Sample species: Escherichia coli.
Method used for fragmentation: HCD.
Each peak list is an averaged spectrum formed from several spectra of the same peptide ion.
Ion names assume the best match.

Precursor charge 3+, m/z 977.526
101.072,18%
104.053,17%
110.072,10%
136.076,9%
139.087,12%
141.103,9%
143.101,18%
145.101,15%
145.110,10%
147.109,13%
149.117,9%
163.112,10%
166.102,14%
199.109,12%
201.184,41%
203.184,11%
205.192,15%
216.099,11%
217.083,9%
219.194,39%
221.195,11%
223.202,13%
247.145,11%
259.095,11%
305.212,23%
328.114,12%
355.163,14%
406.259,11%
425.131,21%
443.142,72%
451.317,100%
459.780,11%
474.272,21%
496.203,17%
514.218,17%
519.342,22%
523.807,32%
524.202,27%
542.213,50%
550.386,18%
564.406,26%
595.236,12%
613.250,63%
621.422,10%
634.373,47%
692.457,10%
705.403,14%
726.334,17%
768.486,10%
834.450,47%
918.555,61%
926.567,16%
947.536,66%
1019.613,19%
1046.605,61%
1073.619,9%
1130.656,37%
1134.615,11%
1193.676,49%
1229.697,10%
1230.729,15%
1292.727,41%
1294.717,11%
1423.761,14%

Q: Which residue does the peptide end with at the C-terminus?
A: K (lysine).

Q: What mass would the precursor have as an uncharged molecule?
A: 2929.556 Da, obtained as 3 × (m/z − 1.00728).

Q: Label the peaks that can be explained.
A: y1 +K(+304.21) at 451.317, y2 +L at 564.406, y3 +Q at 692.457, y5 +PE at 918.555, y5++ at 459.780, y6 +T at 1019.613, y7 +D at 1134.615, b1 +(+304.21)-T at 406.259, b2 +L at 519.342, b3 +N(+0.98) at 634.373, b4 +A at 705.403, b5 +E at 834.450, b6 +I at 947.536, b7 +V at 1046.605, b8 +F at 1193.676, b9 +V at 1292.727, b10 +M at 1423.761, int(TP) at 199.109, int(SQ) at 216.099, int(TD) at 217.083, int(VF) at 247.145, int(PEQ) at 355.163, imm Q at 101.072, imm M at 104.053, tag ion at 305.212

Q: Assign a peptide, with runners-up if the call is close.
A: (+304.21)-TLN(+0.98)AEIVFVMSQGTDTPEQLK(+304.21)
P(correct): 99%

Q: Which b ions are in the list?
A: b1, b2, b3, b4, b5, b6, b7, b8, b9 and b10.

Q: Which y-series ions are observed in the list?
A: y1, y2, y3, y5, y6 and y7.